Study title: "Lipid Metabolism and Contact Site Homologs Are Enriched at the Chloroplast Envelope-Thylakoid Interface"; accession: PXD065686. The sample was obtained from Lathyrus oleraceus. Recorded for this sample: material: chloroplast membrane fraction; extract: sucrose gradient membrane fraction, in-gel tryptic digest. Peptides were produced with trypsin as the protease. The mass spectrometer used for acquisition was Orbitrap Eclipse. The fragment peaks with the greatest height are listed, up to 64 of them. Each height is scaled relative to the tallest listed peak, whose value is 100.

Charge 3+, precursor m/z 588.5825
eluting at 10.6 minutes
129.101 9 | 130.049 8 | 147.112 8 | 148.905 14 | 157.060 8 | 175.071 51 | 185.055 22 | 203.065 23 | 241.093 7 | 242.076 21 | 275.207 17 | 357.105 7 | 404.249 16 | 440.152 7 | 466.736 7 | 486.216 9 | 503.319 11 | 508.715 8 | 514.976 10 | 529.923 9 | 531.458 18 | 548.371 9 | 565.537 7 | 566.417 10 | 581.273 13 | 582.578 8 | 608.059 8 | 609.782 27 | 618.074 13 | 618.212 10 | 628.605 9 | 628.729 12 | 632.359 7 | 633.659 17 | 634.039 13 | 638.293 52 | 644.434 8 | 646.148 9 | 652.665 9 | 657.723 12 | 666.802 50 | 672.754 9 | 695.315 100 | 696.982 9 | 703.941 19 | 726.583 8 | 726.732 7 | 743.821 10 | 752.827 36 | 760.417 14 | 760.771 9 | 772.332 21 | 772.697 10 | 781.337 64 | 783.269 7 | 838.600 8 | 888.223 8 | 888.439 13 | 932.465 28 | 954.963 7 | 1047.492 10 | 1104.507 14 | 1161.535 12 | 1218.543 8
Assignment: DSGDGGGGGGDGDQEVEKK (0.99)
Molecular formula: C67H106N22O34 | Calculated mass: 1762.7242 Da | Precursor mass error: +0.8 ppm | Protein: signal peptidase I (KIW84_070406, A0A9D4ZUE7) | Protein positions: 86-104 | Organism: Pisum sativum | Precursor neutral mass: 1762.726 Da | Residues whose order the peaks leave open: D1-S2, G12-D13
Assignments:
- 147.112: y1
- 275.207: y2
- 404.249: y3
- 503.319: y4
- 632.359: y5
- 760.417: y6
- 932.465: y8
- 466.736: y8 2+
- 1047.492: y9
- 1104.507: y10
- 1161.535: y11
- 581.273: y11 2+
- 609.782: y12 2+
- 638.293: y13 2+
- 666.802: y14 2+
- 695.315: y15 2+
- 752.827: y16 2+
- 781.337: y17 2+
- 203.065: b2
- 129.101: y1-H2O
- 743.821: y16-H2O 2+
- 772.332: y17-H2O 2+
- 185.055: b2-H2O
- 242.076: b3-H2O
- 357.105: b4-H2O
- 175.071: a2
- 582.578: prec-H2O 3+
- 486.216: int QEVE